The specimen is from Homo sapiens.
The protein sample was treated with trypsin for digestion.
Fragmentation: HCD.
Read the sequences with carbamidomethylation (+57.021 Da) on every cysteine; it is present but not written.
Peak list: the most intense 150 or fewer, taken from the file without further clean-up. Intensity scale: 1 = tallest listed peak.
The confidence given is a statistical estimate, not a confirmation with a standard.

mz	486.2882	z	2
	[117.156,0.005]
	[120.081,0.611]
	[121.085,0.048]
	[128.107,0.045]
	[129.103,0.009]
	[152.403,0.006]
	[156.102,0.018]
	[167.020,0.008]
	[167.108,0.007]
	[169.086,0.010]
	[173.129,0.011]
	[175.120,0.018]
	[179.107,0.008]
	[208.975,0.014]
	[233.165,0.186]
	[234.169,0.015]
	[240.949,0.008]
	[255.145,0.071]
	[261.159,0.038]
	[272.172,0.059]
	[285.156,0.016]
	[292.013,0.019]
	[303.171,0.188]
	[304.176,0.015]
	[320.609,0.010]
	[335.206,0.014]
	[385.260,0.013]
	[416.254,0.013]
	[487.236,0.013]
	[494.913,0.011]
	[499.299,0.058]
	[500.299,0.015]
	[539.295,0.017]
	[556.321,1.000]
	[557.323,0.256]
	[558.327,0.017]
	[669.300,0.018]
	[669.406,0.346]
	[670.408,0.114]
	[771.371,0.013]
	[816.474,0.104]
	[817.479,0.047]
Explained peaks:
* 175.12 = y1
* 272.17 = y2
* 385.26 = y3
* 499.30 = y4
* 556.32 = y5
* 669.41 = y6
* 335.21 = y6^2
* 816.47 = y7
* 156.10 = b1
* 303.17 = b2
* 416.25 = b3
* 255.15 = y2-NH3
* 539.30 = y5-NH3
* 128.11 = a1
* 233.17 = int(FI-CO)
* 261.16 = int(FI)
* 285.16 = int(IGN)
* 120.08 = immonium F
* 121.09 = immonium F+i
* 234.17 = int(FI-CO)+i
* 304.18 = b2+i
* 500.30 = y4+i
* 557.32 = y5+i
* 558.33 = y5+2i
* 670.41 = y6+i
* 817.48 = y7+i
ID: [+42.0106]-LFIGNLPR, high, 99%
Modifications: acetylation on the N-terminus | Molecular formula: C46H74N12O11 | Precursor error: +1.9 ppm | Cleavages seen: 7 of 7